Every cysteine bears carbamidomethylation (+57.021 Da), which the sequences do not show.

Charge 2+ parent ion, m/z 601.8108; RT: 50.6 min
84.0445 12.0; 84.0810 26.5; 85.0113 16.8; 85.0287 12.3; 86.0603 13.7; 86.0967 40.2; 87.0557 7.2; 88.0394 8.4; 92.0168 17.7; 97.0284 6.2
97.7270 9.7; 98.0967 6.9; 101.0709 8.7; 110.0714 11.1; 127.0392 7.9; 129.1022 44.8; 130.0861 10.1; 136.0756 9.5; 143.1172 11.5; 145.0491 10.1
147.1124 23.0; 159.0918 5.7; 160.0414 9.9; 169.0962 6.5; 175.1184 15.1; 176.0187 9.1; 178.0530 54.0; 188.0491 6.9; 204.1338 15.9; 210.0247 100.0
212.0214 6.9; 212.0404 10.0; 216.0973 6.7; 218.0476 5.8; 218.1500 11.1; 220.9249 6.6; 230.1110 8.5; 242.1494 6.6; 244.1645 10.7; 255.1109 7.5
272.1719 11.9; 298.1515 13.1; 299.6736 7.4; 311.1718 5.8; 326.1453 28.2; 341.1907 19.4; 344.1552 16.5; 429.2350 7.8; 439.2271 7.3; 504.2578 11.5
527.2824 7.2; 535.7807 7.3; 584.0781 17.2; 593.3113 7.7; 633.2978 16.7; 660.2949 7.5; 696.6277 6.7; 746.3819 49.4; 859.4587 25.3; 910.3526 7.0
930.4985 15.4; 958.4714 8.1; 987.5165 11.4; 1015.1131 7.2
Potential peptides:
- GGTGAIIEYHGK | 0.99
Modifications: none
Monoisotopic mass: 1201.6091 Da
Precursor mass error: -1.7 ppm
Share of listed intensity explained: 47%
Bond coverage: 9 of 11
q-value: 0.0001
Protein match: Aconitate hydratase, mitochondrial (mAcon1, Q9VIE8)
Residues: 266-277
Protein's organism: Drosophila melanogaster
Peaks accounted for: 746.3819 (y6); 129.1022 (y1-H2O); 86.0967 (imm L/I); 326.1453 (b5-H2O); 84.0810 (imm K-NH3); 859.4587 (y7); 147.1124 (y1); 341.1907 (y3); 633.2978 (y5); 344.1552 (b5); 204.1338 (y2); 930.4985 (y8); 84.0445 (imm E-H2O); 504.2578 (y4); 987.5165 (y9); 110.0714 (imm H); 130.0861 (y1-NH3); 136.0756 (imm Y); 230.1110 (int. TGA); 255.1109 (b4-H2O); 439.2271 (b6-H2O); 535.7807 (y10-H2O++); 87.0557 (a2); 216.0973 (b3); 242.1494 (int. GAI)

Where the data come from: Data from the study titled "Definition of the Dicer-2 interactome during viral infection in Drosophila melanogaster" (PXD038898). Taxonomy: Drosophila melanogaster. Sample conditions: material: whole adult flies; extract: anti-GFP immunoprecipitate. Cleaved with trypsin. The instrument was Q Exactive.